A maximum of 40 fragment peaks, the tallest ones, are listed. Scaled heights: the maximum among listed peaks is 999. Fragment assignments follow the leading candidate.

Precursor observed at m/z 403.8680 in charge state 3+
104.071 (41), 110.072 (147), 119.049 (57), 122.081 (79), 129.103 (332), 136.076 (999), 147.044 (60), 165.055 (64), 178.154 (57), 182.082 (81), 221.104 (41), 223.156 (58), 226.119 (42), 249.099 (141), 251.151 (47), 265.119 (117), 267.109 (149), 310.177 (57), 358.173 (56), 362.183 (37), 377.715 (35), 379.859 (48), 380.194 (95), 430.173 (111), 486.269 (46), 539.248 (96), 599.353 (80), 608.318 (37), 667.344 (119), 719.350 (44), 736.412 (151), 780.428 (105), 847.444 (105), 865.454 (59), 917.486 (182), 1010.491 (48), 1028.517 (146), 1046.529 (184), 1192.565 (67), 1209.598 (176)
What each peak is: {"y1+ +Y": 182.082, "y2+ +K": 310.177, "y4+ +ND": 539.248, "y5+ +K": 667.344, "y6+ +I": 780.428, "y7+ +H": 917.486, "y8+ +E": 1046.529, "b3+ +YEH": 430.173, "b8+": 1028.517, "a2+": 265.119, "p+": 1209.598, "internal-HI-CO": 223.156, "internal-EH-H2O": 249.099, "internal-HI": 251.151, "internal-EH": 267.109, "internal-KND": 358.173, "internal-EHI-H2O": 362.183, "internal-EHI": 380.194, "internal-KNDK": 486.269, "immonium H": 110.072, "immonium Y": 136.076}
Sequence: YEHIKNDKY (firm)
Mods: none
Elemental formula: C55H80N14O17
Monoisotopic mass: 1208.5826 Da
Error: -0.3 ppm
Share of listed intensity explained: 69%
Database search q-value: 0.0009
Species: Homo sapiens
Measured neutral mass: 1208.582 Da
Residues whose order the peaks leave open: N6-D7

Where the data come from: Sample species: Homo sapiens. HLA class I complexes immunoprecipitated with W6/32 antibody, eluted with acetic acid, peptides separated on ProSwift RP-1S into two pooled fractions (even/odd), label-free, Orbitrap Fusion Lumos. The sample: strain: HCT116; material: colon cancer cells. The peptides under study were measured in the absence of a protease digestion step. Recorded on Orbitrap Fusion Lumos.